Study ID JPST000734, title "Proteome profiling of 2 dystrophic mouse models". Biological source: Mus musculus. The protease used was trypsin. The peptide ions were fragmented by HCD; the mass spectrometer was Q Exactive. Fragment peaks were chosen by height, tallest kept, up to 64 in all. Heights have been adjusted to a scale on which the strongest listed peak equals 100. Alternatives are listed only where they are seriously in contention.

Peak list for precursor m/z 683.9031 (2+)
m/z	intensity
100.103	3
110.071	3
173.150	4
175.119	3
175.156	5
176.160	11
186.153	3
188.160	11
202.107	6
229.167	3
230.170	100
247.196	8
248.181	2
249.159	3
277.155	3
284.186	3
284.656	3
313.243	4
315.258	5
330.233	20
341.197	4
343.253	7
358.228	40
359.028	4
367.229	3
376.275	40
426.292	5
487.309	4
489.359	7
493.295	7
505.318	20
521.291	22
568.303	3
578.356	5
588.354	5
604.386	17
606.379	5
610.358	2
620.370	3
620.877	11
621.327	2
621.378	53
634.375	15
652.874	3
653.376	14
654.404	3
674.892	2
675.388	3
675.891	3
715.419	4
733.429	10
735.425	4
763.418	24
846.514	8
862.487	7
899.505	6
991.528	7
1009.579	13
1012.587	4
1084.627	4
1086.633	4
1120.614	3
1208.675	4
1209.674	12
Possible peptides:
  (+229.16)-QYLEVEK(+229.16)	confident, 99%
PTMs: a TMT 6/10/11-plex tag on the N-terminus and a TMT 6/10/11-plex tag on K7 | Monoisotopic mass: 1365.7910 Da | Bonds covered: 6 of 6 | From protein: Cell cycle progression protein 1 (Ccpg1, Q640L3) | Residues whose order the peaks leave open: none
Interpreted peaks:
intact tag 230.170
internal YL-CO 249.159
internal YL 277.155
a1 330.233
b1 358.228
y1 376.275
y2-H2O 487.309
a2 493.295
y2 505.318
b2 521.291
y3 604.386
a3 606.379
b3 634.375
precursor-H2O²⁺ 674.892
precursor-NH3²⁺ 675.388
precursor-NH3²⁺+i 675.891
y4-H2O 715.419
y4 733.429
a4 735.425
b4 763.418
y5 846.514
b5 862.487
b6 991.528
y6 1009.579